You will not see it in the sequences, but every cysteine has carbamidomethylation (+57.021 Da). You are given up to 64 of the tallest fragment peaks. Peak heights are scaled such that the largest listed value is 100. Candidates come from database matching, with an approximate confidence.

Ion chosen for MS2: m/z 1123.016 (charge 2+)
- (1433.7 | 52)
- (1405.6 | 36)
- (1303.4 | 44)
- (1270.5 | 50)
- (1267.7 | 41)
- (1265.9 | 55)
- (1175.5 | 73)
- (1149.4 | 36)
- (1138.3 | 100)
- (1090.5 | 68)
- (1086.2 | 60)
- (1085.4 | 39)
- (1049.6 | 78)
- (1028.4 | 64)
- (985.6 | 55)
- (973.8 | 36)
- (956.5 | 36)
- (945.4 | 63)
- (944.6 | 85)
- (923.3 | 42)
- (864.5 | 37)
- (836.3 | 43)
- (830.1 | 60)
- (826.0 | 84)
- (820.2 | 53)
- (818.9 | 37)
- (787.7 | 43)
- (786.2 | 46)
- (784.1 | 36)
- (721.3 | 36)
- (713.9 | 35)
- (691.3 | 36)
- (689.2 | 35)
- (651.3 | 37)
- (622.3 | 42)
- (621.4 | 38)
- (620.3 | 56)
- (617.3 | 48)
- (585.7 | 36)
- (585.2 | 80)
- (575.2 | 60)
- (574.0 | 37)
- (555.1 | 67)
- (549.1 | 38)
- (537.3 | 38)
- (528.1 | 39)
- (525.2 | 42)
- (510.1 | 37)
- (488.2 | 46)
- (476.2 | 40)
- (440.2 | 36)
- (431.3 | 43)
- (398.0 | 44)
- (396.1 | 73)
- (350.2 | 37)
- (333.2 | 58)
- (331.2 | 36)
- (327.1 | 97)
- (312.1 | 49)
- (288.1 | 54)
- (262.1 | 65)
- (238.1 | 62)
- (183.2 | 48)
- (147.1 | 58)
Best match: FNALGNPLDSDM[Oxidation]NGVVGSFM[Oxidation]K [0.90]
Modifications: oxidation on M12 and oxidation on M20; Elemental formula: C96H149N25O33S2; Calculated monoisotopic mass: 2244.0191 Da; Bond coverage: 9 of 20; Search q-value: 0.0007; Organism: Trichodesmium erythraeum; Residues the ladder does not order: L4-N6, P7-D9, S10-N13, G14-V16, S18-M20
Ions assigned: 147.1 (y1), 528.1 (y4), 585.2 (y5), 1303.4 (y12), 1049.6 (y20++), 262.1 (b2), 333.2 (b3), 617.3 (b6), 1405.6 (b13)

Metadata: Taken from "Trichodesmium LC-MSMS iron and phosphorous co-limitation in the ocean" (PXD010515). Sample source (organism): Trichodesmium erythraeum IMS101. Proteins were cut into peptides with trypsin. Run on Orbitrap Fusion. Fragment m/z values are accurate only to about 0.5.